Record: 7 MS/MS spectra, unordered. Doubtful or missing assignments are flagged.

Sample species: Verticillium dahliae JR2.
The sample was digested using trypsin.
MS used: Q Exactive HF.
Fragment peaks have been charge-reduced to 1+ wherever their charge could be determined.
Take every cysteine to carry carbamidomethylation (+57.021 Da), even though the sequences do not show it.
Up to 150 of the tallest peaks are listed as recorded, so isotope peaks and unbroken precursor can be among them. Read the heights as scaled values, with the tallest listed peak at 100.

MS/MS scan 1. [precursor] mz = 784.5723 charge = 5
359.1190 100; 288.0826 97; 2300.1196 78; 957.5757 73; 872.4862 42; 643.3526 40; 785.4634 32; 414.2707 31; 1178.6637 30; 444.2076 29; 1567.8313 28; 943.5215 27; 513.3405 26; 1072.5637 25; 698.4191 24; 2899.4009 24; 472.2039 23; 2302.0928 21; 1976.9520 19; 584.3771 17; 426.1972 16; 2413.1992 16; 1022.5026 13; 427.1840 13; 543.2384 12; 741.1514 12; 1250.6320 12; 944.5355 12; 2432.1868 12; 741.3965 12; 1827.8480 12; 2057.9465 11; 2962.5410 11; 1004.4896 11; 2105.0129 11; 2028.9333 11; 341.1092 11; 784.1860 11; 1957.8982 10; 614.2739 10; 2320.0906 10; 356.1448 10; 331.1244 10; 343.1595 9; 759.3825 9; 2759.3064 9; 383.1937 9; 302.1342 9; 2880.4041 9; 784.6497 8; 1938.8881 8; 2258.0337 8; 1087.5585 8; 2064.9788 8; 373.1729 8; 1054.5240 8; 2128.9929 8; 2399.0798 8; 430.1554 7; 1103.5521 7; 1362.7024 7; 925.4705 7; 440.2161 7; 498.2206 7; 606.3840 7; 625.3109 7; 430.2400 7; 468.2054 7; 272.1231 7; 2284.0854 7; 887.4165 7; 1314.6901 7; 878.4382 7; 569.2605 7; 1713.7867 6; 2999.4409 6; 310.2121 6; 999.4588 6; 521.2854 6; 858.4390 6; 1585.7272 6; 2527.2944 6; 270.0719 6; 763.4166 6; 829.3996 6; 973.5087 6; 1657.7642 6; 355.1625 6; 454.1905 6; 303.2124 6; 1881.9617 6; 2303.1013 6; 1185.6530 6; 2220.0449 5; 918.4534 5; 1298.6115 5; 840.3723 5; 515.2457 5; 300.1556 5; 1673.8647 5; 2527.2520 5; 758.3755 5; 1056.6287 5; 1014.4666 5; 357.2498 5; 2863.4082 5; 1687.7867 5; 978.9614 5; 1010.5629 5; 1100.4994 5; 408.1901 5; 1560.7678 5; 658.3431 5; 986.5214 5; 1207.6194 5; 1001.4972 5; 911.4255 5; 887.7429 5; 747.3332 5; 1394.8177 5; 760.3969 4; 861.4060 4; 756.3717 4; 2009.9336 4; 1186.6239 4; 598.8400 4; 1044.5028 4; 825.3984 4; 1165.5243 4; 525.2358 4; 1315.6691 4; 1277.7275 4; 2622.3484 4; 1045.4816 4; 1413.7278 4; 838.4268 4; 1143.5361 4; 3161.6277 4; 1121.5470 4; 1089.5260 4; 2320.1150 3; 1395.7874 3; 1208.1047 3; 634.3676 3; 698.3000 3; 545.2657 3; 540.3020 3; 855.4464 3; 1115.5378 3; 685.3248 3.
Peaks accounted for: nothing assigned
Possible sequences: unknown

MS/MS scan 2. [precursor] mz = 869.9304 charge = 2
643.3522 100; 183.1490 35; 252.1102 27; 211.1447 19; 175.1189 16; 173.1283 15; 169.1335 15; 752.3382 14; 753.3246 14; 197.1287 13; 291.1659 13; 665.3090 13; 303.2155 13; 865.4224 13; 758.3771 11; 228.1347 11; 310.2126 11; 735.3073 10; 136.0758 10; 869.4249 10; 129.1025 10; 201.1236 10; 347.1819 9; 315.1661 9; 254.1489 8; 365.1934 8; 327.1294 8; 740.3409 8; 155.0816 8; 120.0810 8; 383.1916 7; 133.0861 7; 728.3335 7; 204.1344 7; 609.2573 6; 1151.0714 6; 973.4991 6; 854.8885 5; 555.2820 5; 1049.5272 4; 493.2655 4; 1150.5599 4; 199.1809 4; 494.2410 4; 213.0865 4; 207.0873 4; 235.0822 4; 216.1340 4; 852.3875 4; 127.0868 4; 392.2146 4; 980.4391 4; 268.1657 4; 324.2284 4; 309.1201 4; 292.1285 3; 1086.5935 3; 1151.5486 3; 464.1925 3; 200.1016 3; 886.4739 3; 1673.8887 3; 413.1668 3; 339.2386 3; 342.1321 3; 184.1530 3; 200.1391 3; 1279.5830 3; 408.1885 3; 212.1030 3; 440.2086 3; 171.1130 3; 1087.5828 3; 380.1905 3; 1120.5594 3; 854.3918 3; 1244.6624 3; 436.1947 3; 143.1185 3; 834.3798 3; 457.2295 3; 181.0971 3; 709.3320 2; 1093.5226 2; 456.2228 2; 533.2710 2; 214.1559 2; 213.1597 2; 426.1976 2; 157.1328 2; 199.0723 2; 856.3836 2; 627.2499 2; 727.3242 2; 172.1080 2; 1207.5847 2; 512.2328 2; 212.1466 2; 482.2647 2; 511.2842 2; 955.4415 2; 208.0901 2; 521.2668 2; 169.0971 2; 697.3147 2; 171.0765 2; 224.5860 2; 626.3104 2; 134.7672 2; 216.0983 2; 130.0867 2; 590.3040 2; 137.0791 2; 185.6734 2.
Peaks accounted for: nothing assigned
Possible sequences: unassigned

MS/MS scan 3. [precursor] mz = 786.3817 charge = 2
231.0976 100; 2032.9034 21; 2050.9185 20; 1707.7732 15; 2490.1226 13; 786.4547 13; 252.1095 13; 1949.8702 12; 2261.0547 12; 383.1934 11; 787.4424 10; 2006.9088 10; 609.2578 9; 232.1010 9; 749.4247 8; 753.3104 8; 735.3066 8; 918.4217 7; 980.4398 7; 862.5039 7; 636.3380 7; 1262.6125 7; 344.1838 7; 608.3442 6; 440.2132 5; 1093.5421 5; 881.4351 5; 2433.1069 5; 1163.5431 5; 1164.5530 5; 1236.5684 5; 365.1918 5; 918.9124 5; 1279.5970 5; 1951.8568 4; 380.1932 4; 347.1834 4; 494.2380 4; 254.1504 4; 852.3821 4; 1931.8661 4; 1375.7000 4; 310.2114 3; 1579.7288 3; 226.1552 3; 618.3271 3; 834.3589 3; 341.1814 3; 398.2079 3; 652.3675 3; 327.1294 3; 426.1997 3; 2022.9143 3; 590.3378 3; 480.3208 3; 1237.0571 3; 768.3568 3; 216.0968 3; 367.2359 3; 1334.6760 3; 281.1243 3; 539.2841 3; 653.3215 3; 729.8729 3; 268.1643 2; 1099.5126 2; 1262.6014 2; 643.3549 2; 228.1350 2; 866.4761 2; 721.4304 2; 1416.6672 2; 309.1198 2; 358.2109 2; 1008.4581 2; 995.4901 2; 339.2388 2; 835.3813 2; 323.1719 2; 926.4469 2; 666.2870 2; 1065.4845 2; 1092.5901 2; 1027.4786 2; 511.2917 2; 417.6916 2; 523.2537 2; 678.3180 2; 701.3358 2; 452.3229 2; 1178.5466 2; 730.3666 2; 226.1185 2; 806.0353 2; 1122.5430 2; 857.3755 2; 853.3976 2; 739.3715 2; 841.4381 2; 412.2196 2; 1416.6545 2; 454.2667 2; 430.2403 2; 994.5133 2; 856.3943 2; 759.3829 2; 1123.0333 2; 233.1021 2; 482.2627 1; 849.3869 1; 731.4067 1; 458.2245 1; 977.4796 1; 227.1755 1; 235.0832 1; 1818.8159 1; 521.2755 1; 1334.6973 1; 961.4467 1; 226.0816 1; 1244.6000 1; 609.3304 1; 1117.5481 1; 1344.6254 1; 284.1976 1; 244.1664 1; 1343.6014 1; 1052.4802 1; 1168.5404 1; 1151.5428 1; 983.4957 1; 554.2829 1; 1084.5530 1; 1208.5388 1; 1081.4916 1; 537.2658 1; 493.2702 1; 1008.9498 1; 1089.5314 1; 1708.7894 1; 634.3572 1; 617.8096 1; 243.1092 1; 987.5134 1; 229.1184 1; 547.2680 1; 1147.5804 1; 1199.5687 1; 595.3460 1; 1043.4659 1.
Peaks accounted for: nothing assigned
Possible sequences: not identified

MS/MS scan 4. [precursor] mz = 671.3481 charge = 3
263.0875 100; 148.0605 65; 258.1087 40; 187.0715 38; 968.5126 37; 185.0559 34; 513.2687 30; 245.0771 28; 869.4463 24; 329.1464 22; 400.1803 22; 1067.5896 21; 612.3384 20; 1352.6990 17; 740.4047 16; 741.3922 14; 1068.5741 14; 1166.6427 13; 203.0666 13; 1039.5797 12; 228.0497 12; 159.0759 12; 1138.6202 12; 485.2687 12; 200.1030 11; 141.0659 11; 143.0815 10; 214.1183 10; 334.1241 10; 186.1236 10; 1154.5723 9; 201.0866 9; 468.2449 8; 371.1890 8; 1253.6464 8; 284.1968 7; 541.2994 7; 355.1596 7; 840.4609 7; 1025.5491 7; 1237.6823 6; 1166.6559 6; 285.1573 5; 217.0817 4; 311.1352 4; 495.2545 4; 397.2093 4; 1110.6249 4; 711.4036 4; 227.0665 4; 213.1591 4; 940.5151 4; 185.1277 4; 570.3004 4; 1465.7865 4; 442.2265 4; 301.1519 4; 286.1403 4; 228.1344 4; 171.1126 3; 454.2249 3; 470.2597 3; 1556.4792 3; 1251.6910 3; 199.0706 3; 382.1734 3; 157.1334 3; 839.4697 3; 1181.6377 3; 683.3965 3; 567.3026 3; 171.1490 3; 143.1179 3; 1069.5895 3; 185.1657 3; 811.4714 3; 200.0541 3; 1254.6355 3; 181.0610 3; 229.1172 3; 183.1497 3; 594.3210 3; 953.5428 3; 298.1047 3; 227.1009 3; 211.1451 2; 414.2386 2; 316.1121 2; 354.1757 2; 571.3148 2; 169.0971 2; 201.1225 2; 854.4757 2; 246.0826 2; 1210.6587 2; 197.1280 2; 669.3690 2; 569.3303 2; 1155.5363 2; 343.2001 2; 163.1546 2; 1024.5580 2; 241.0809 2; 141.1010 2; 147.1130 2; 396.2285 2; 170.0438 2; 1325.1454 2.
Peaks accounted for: 148.0605 -> y1 +E; 263.0875 -> y2 +D; 334.1241 -> y3 +A; 143.0815 -> b2 +AA; 200.1030 -> b3 +G; 329.1464 -> b4 +E; 400.1803 -> b5 +A; 513.2687 -> b6 +L; 612.3384 -> b7 +V; 711.4036 -> b8 +V; 1166.6559 -> b12; 1352.6990 -> b14 +EG; 1465.7865 -> b15 +I; 245.0771 -> y2-H2O; 316.1121 -> y3-H2O; 1154.5723 -> y11-H2O; 741.3922 -> y14-H2O^2+; 311.1352 -> b4-H2O; 382.1734 -> b5-H2O; 495.2545 -> b6-H2O; 594.3210 -> b7-H2O; 301.1519 -> a4; 485.2687 -> a6; 143.1179 -> GL-CO internal; 157.1334 -> AL-CO internal; 159.0759 -> GE-CO internal; 171.1126 -> GL internal; 185.1277 -> AL internal; 185.1657 -> LV-CO internal; 186.1236 -> NV-CO internal; 187.0715 -> GE internal; 201.0866 -> EA internal; 201.1225 -> VE-CO internal; 213.1591 -> LV internal; 214.1183 -> NV internal; 228.1344 -> IN internal; 229.1172 -> VE internal; 258.1087 -> AGE internal; 284.1968 -> ALV internal; 285.1573 -> GIN internal; 286.1403 -> VEG internal; 246.0826 -> y2-H2O M+1
Possible sequences:
1) AAGEALVVEGLREGINVADE (confidence 0.99)
Cleavages seen: 13 of 19
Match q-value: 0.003
Protein match: Rab GDP dissociation inhibitor (BJF96_g142, A0A2J8CHB7)

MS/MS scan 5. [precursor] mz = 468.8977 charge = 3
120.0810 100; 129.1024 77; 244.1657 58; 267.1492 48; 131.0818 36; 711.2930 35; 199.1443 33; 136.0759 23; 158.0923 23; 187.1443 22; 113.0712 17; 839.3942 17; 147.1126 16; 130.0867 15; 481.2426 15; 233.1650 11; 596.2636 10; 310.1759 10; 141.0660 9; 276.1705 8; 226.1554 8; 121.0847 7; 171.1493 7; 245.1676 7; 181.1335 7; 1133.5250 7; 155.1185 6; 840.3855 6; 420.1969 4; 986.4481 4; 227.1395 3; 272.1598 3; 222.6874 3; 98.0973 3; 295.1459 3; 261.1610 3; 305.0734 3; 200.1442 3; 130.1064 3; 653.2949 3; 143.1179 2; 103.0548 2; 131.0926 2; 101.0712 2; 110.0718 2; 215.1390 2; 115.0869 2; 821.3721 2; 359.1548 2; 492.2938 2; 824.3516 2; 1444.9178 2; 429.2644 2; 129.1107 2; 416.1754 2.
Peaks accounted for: nothing assigned
Possible sequences: no peptide assigned

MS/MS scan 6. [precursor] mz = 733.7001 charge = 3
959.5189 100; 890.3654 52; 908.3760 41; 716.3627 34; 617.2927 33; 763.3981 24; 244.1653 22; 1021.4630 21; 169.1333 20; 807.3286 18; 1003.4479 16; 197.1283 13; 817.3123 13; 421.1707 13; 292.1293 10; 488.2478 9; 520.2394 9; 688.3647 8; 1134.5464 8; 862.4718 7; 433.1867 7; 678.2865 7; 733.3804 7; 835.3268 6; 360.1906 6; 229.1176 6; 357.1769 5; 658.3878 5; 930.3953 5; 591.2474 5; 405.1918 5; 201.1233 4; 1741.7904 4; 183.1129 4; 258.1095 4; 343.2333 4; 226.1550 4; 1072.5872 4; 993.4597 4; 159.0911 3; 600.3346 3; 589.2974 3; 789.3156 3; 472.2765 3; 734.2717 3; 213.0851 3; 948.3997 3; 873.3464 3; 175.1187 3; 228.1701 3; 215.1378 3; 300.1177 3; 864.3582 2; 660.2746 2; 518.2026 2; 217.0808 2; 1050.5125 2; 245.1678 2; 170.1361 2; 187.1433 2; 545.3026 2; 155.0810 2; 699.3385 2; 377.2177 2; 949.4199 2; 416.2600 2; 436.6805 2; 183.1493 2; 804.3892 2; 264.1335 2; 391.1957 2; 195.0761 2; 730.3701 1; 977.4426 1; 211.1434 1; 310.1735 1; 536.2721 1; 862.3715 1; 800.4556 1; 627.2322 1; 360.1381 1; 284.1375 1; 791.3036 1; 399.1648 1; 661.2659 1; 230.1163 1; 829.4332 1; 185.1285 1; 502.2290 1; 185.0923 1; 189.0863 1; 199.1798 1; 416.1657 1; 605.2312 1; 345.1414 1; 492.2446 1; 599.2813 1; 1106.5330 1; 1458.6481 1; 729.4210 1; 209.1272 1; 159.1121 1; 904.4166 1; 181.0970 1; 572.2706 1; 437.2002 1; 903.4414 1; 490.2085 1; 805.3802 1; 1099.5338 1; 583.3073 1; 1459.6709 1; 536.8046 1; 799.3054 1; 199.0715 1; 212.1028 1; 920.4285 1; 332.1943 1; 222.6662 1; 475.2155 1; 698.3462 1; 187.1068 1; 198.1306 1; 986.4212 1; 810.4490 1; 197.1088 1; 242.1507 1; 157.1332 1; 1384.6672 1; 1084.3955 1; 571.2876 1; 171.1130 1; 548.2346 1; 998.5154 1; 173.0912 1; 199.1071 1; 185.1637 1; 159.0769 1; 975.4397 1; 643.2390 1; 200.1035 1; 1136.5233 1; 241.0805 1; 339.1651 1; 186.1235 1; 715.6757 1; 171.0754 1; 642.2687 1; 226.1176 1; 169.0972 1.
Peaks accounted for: nothing assigned
Possible sequences: unknown

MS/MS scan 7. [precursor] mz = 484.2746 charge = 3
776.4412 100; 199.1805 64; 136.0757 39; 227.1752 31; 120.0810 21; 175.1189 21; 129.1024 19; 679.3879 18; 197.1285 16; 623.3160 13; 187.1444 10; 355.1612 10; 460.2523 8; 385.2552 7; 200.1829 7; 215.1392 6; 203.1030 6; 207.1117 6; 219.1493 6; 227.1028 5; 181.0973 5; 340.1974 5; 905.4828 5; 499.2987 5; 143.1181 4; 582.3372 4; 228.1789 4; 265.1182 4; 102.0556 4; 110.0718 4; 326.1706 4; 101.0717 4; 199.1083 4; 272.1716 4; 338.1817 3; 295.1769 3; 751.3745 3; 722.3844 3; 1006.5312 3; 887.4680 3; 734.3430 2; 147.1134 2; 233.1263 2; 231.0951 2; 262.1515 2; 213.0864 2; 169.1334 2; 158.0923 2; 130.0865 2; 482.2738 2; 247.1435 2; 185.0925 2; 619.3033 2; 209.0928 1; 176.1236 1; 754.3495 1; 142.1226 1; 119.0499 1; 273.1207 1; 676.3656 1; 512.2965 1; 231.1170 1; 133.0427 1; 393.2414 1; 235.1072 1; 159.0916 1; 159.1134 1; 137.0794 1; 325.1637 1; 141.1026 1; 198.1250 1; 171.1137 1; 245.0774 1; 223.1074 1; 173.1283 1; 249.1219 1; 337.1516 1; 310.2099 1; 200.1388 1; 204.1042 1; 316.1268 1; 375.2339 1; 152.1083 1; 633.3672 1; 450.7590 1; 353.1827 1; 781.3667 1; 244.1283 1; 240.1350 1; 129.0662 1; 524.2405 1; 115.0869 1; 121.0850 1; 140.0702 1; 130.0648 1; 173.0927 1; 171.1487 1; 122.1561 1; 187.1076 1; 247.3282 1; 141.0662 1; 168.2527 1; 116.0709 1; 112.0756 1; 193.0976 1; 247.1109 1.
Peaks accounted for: nothing assigned
Possible sequences: unassigned